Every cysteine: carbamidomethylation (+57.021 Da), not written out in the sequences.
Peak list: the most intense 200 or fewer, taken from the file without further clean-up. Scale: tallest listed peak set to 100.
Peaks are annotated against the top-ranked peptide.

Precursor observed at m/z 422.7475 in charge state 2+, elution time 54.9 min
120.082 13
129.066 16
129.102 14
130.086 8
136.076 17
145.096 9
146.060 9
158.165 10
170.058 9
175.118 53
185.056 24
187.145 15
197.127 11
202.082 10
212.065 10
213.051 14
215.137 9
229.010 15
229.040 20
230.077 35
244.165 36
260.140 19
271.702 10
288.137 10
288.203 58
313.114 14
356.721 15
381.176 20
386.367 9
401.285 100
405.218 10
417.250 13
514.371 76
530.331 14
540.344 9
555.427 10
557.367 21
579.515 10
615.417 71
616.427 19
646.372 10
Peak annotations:
175.118 y1 +R
288.203 y2 +L
401.285 y3 +L
514.371 y4 +L
615.417 y5 +T
230.077 b2 +DN
356.721 y6-NH3²⁺
212.065 b2-H2O
213.051 b2-NH3
313.114 b3-H2O
202.082 a2
187.145 internal TL-CO
197.127 internal TL-H2O
215.137 internal TL
Rank 1: DNTLLLR 0.99
Formula: C36H65N11O12
Calculated monoisotopic mass: 843.4814 Da
Precursor error: -1.1 ppm
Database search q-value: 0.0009
Protein: NGFI-A-binding protein 2 (NAB2, Q15742)
Protein positions: 333-339
Taxon: Homo sapiens
Order taken from the database: D1-N2

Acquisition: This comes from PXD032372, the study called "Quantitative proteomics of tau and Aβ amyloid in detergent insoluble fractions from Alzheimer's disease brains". This one is from Homo sapiens. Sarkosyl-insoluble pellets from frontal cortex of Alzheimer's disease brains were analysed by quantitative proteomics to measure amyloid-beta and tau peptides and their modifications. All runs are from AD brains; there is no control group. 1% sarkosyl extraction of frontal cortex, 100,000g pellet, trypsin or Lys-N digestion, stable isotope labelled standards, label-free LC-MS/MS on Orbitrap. Experimental condition: material: frontal cortex; clinical group: Alzheimer's disease. Cleavage enzyme: trypsin. Spectra from Orbitrap Eclipse, fragmentation method HCD.